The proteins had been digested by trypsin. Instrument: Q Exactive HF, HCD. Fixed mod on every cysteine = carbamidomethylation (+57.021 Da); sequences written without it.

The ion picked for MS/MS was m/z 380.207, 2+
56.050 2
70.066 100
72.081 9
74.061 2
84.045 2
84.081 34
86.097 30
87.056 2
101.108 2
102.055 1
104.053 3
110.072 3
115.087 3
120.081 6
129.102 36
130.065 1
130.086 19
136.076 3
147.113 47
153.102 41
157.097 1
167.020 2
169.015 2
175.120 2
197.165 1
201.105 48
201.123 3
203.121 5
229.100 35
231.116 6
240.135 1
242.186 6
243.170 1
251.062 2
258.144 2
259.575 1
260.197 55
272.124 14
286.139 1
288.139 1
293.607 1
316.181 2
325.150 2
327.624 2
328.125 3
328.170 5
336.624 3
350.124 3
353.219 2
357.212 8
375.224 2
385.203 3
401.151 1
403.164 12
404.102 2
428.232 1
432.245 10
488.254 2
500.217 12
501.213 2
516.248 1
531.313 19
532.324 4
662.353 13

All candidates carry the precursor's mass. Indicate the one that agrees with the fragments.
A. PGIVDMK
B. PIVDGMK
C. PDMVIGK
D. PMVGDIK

It's D: PMVGDIK. How many b and y ions match? 2 for A, 2 for B, 2 for C and 9 for D.

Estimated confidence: secure, 99%
Matched peaks:
mz,ion
70.066,immonium P
260.197,y_2+
201.105,a_2+
147.113,y_1+
129.102,y_1-H2O+
229.100,b_2+
84.081,immonium K-NH3
86.097,immonium L/I
531.313,y_5+
130.086,y_1-NH3+
272.124,VGD internal
662.353,y_6+
403.164,MVGD internal
500.217,b_5+
432.245,y_4+
72.081,immonium V
357.212,y_3-H2O+
242.186,y_2-H2O+
231.116,MV internal
203.121,MV-CO internal
328.170,b_3+
104.053,immonium M
101.108,immonium K
375.224,y_3+
286.139,GDI internal
157.097,VG internal
243.170,y_2-NH3+
288.139,MVG internal